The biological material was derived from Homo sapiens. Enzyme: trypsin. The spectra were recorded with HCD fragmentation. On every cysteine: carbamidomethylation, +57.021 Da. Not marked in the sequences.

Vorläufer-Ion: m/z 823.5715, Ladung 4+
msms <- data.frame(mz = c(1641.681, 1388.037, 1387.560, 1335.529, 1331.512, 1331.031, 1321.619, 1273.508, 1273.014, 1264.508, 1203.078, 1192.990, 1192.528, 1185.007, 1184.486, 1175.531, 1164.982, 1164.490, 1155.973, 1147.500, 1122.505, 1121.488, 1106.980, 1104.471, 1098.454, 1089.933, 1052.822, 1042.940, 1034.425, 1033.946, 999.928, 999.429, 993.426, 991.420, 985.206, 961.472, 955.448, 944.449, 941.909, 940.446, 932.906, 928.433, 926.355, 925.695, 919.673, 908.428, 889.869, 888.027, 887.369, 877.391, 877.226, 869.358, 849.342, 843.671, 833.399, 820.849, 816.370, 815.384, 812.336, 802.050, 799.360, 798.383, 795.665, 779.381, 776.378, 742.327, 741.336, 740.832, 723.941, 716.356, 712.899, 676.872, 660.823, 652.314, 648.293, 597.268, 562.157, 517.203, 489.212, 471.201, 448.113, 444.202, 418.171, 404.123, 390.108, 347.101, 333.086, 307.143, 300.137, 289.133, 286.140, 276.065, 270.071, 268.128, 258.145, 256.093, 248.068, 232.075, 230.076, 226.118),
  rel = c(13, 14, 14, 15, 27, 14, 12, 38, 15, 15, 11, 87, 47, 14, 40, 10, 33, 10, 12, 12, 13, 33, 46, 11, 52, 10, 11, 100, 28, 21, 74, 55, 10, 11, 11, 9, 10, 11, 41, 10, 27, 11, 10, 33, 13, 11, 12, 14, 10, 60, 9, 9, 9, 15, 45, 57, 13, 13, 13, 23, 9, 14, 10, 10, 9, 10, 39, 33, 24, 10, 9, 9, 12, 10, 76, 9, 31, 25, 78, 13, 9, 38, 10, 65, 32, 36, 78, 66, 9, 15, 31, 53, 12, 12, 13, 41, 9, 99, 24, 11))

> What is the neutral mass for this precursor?
3290.257 Da, found by subtracting 1.00728 from the m/z and multiplying the difference by 4.

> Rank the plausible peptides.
{"ACDGIN(+0.98)DCGDQSDELCCKACQGKGFHCK": "strong, 90%", "ACDGINDCGDQ(+0.98)SDELCCKACQGKGFHCK": "very weak, 5%"}

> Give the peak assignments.
307.143 = y2, 444.202 = y3, 648.293 = y5, 776.378 = y6, 833.399 = y7, 961.472 = y8, 1121.488 = y9, 1192.528 = y10, 660.823 = y11++, 740.832 = y12++, 820.849 = y13++, 877.391 = y14++, 941.909 = y15++, 999.429 = y16++, 1042.940 = y17++, 1106.980 = y18++, 1164.490 = y19++, 1192.990 = y20++, 795.665 = y20+++, 1273.014 = y21++, 887.369 = y22+++, 1388.037 = y23++, 925.695 = y23+++, 232.075 = b2, 347.101 = b3, 404.123 = b4, 517.203 = b5, 289.133 = y2-H2O, 816.370 = y7-NH3, 944.449 = y8-NH3, 1104.471 = y9-NH3, 1175.531 = y10-NH3, 652.314 = y11-NH3++, 812.336 = y13-NH3++, 932.906 = y15-H2O++, 1033.946 = y17-H2O++, 1034.425 = y17-NH3++, 1098.454 = y18-NH3++, 1155.973 = y19-NH3++, 1184.486 = y20-NH3++, 1264.508 = y21-NH3++, 489.212 = a5, 248.068 = int. CD-CO, 276.065 = int. CD, 286.140 = int. DGI, 333.086 = int. CDG, 448.113 = int. N(+0.98)DCG, 741.336 = y12++ 13C, 999.928 = y16++ 13C, 1273.508 = y21++ 13C

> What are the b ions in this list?
b2, b3, b4 and b5.

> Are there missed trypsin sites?
Uncut after K18 and K23; total 2.